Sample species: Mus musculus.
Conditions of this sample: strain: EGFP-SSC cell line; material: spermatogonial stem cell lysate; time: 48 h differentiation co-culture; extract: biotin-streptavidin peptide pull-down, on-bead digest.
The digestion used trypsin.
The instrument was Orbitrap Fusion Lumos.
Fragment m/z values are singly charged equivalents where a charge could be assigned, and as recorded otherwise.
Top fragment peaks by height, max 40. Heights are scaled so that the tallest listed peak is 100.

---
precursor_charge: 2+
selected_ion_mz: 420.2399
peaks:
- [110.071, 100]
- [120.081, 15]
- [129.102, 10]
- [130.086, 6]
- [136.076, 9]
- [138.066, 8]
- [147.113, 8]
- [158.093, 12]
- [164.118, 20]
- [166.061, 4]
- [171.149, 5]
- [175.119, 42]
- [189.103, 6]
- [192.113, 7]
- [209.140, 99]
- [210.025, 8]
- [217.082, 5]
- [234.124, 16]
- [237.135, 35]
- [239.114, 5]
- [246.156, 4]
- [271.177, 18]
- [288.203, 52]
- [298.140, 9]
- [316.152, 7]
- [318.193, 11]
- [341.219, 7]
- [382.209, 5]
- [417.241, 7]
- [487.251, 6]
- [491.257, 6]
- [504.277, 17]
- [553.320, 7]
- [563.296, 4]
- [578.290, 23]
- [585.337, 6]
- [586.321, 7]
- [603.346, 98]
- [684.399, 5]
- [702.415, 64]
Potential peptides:
#1 HVVSEIR - near certain, 99%
PTMs: none | Molecular formula: C36H62N12O11 | Calculated mass: 838.4661 Da | Intensity explained: 76% | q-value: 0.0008 | Source protein: Galactokinase (Galk1, Q9R0N0) | Protein positions: 280-286 | Protein's organism: Mus musculus | Observed mass: 838.465 Da
Fragment ions: immonium H = 110.071, a2 = 209.140, y5 = 603.346, y6 = 702.415, y2 = 288.203, y1 = 175.119, b2 = 237.135, y2-NH3 = 271.177, y4 = 504.277, y1-NH3 = 158.093, b3-H2O = 318.193, internal VSE-H2O = 298.140, y5-NH3 = 586.321, internal VSE = 316.152, y5-H2O = 585.337, y4-NH3 = 487.251, internal SE = 217.082, y6-H2O = 684.399